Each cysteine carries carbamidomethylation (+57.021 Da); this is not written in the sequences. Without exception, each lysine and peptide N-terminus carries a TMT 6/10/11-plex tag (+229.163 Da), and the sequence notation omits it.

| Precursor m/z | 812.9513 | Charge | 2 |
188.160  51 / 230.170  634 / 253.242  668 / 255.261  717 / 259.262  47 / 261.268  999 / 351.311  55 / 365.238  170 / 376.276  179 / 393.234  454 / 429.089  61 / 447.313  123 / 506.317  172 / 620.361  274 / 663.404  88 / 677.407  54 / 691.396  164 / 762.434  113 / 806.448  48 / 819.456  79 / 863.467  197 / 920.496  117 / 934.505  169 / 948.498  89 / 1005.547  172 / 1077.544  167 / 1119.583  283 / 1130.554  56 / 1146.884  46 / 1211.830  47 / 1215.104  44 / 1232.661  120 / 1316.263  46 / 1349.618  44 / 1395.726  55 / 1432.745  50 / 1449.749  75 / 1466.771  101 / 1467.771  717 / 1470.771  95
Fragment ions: 230.170 is cleaved tag; 365.238 is a1; 376.276 is y1; 393.234 is b1; 447.313 is y2; 506.317 is b2; 620.361 is b3; 663.404 is a4; 677.407 is y4; 691.396 is b4; 762.434 is b5; 806.448 is y5; 819.456 is b6; 863.467 is y6; 934.505 is y7; 948.498 is b7; 1005.547 is y8; 1077.544 is b8; 1119.583 is y9; 1232.661 is y10
Best match: YINAAGEETAK
Confidence: very high
Could also be: none in contention
Elemental formula: C66[13C]8H119N15[15N]2O23; Matched intensity: 48%; Cleavages seen: 10 of 10; Species: Mytilus galloprovincialis; Neutral mass: 1623.888 Da; Order not fixed by the main ion series: none

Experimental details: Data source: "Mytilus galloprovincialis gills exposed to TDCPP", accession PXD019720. Organism of origin: Mytilus galloprovincialis. Recorded for this sample: run type: fraction series; material: gills; mixed conditions: control, solvent control (acetone) and TDCPP 10 µg/L at 7 and 28 days; extract: high pH reversed-phase peptide fraction; fraction: fraction 3. The protein sample was treated with trypsin for digestion. Spectra from LTQ Orbitrap Elite.